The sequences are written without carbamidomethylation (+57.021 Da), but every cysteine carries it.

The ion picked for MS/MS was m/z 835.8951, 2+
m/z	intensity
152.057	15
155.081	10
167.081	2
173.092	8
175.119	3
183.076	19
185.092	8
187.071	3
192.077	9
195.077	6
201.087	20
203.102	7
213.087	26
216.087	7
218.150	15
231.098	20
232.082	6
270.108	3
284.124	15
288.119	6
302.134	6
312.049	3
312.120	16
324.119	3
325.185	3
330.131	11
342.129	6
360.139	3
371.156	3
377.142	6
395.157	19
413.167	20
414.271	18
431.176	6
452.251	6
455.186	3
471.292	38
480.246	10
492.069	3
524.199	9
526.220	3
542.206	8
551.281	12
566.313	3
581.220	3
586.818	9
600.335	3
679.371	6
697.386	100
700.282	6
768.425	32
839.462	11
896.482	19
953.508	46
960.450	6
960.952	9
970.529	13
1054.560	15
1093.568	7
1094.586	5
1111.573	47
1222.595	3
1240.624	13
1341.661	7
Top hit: EAETEGTGGAAPEGPVAK (99%)
PTMs: none | Calculated mass: 1669.7795 Da | Error: -2.3 ppm | Share of listed intensity explained: 79% | Cleavages seen: 14 of 17 | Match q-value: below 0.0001 | Observed mass: 1669.776 Da
Assigned peaks: 155.081 [int GP] | 173.092 [a2] | 183.076 [b2-H2O] | 187.071 [int EG] | 201.087 [b2] | 203.102 [int ET-CO] | 213.087 [int ET-H2O] | 218.150 [y2] | 231.098 [int ET] | 270.108 [int TEG-H2O] | 284.124 [int PEG] | 288.119 [int TEG] | 302.134 [a3] | 312.120 [b3-H2O] | 325.185 [int GPVA] | 330.131 [b3] | 342.129 [int ETE-H2O] | 360.139 [int ETE] | 413.167 [b4-H2O] | 414.271 [y4] | 431.176 [b4] | 471.292 [y5] | 480.246 [int PEGPV] | 542.206 [b5-H2O] | 551.281 [int PEGPVA] | 600.335 [y6] | 679.371 [y7-H2O] | 697.386 [y7] | 700.282 [b7-H2O] | 768.425 [y8] | 839.462 [y9] | 896.482 [y10] | 953.508 [y11] | 1054.560 [y12] | 1093.568 [y13-H2O] | 1111.573 [y13] | 1222.595 [y14-H2O] | 1240.624 [y14] | 1341.661 [y15]

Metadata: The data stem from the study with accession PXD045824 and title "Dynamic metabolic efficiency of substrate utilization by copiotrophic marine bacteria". The study covers Alteromonas macleodii and Ruegeria pomeroyi DSS-3. The protease used was trypsin. These spectra were measured on Orbitrap Fusion.